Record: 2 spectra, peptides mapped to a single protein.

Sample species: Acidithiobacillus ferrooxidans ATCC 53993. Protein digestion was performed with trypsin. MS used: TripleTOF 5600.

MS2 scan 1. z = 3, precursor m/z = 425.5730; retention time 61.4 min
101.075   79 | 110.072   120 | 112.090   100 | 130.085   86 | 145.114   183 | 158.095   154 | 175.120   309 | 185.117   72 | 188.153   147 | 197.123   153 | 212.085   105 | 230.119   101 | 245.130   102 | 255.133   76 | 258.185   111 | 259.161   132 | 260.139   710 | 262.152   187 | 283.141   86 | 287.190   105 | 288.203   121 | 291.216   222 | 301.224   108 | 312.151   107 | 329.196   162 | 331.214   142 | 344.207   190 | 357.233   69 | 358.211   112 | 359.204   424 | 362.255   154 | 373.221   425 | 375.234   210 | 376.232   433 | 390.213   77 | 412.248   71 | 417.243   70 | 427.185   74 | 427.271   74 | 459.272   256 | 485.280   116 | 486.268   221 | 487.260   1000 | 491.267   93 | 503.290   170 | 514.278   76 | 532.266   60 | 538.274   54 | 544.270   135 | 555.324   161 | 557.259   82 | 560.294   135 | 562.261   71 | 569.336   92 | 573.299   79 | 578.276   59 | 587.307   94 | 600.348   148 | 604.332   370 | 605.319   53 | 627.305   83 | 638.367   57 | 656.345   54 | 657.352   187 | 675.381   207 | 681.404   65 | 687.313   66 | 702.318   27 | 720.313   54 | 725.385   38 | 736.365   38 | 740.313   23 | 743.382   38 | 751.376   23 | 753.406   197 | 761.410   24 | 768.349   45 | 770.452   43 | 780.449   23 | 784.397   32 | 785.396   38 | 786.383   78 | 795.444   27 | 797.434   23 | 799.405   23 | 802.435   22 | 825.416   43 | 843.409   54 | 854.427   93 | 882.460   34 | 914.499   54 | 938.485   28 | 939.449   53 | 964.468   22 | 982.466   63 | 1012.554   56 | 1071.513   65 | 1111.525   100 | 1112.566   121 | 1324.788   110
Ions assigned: {"y1+ +R": 175.120, "y2+ +S": 262.152, "y3+ +L": 375.234, "y4+ +Q": 503.290, "y5+ +T": 604.332, "y6+ +A": 675.381, "b1+ +[iTRAQ4plex]-D": 260.139, "b2+ +V": 359.204, "b3+ +Q": 487.260, "b4+ +I": 600.348, "y1-NH3+": 158.095, "y3-NH3+": 358.211, "y4-H2O+": 485.280, "y4-NH3+": 486.268, "y5-NH3+": 587.307, "y7-H2O+": 770.452, "a2+": 331.214, "a3+": 459.272}
Candidates: {"[iTRAQ4plex]-DVQIATQLSR": "almost certain"}

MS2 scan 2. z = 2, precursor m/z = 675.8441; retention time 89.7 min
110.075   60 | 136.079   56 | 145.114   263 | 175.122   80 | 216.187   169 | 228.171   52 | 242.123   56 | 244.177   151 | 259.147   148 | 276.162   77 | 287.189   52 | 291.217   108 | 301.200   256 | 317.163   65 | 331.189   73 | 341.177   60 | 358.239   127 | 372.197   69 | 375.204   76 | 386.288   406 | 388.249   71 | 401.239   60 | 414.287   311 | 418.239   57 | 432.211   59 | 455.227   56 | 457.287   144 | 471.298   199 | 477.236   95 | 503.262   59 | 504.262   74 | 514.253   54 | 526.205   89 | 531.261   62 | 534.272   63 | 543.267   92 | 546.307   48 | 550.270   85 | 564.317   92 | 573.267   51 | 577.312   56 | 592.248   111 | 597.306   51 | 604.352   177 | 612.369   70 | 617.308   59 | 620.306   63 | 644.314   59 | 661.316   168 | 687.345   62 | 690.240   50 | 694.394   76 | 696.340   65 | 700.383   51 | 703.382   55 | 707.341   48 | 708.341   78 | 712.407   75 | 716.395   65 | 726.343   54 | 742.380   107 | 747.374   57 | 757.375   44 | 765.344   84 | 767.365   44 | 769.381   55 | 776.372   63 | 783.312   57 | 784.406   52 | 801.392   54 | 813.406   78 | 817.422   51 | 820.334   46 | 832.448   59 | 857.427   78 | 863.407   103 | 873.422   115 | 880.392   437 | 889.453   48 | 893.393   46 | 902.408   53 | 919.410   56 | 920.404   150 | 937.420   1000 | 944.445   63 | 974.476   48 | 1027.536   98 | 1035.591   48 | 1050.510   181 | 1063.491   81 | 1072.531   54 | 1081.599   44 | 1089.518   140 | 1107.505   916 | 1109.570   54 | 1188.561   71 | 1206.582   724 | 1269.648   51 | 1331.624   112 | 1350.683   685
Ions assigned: {"y1+ +R": 175.122, "y2+ +T": 276.162, "y4+ +C[Methylthio]T": 526.205, "y8+": 880.392, "y9+ +G": 937.420, "y10+ +I": 1050.510, "b1+ +[iTRAQ4plex]-V": 244.177, "b2+ +G": 301.200, "b3+ +I": 414.287, "b4+ +G": 471.298, "b7+ +PGS": 712.407, "b9+ +IC[Methylthio]": 974.476, "y7-H2O+": 765.344, "y9-H2O+": 919.410, "y9-NH3+": 920.404, "y11-H2O+": 1089.518, "b7-H2O+": 694.394, "a3+": 386.288}
Candidates: {"[iTRAQ4plex]-VGIGPGSIC[Methylthio]TTR": "almost certain"}

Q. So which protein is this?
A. Inosine-5'-monophosphate dehydrogenase (guaB, A0A2W1K407).

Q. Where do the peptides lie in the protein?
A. DVQIATQLSR (26-35), VGIGPGSICTTR (295-306).

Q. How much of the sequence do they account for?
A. Of 486 residues, they cover 22 (5%).